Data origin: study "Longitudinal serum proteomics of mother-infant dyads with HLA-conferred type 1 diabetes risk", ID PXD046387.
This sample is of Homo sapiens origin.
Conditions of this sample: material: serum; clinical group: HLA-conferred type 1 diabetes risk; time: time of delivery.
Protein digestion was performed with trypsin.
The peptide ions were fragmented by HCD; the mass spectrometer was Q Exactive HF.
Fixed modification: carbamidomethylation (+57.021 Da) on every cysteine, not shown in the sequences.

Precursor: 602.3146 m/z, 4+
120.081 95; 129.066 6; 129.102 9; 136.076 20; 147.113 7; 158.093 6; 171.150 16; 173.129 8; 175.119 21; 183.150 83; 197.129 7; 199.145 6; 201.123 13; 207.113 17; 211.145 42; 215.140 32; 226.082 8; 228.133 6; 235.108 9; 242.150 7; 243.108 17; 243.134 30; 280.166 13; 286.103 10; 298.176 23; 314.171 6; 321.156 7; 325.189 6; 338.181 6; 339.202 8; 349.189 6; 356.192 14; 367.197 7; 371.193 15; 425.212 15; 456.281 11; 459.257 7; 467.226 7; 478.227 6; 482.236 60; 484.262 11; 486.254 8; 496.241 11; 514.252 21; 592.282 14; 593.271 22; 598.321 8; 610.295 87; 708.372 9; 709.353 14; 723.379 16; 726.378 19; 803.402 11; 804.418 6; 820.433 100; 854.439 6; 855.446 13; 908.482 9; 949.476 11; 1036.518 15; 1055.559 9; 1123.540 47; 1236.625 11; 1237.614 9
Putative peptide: LEAGINQLSFPLSSEPIQGSYR - 99%
PTMs: none | Monoisotopic mass: 2405.2227 Da | Mass error: +2.7 ppm | Explained intensity: 84% | Bonds covered: 15 of 21 | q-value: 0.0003 | Order not shown by the fragments: L1-E2, I5-N6, L8-P11
Fragment ions: 120.081 = imm(F), 129.066 = int. AG, 136.076 = imm(Y), 158.093 = y1-NH3+, 173.129 = int. LS-CO, 175.119 = y1+, 183.150 = int. PL-CO, 201.123 = int. LS, 207.113 = int. SF-CO, 211.145 = int. PL, 215.140 = a2+, 228.133 = int. IN, 235.108 = int. SF, 242.150 = int. QL, 243.108 = int. NQ, 243.134 = b2+, 280.166 = int. PLS-H2O, 298.176 = int. PLS, 314.171 = b3+, 321.156 = y2-NH3+, 338.181 = y2+, 339.202 = int. PIQ, 356.192 = int. INQ, 371.193 = b4+, 425.212 = y3+, 482.236 = y4+, 514.252 = int. PLSSE, 592.282 = y5-H2O+, 593.271 = y5-NH3+, 598.321 = b6+, 610.295 = y5+, 708.372 = b7-H2O+, 709.353 = b7-NH3+, 723.379 = y6+, 726.378 = b7+, 803.402 = y7-NH3+, 820.433 = y7+, 908.482 = b9-H2O+, 949.476 = y8+, 1055.559 = b10-H2O+, 1123.540 = y10+, 1236.625 = y11+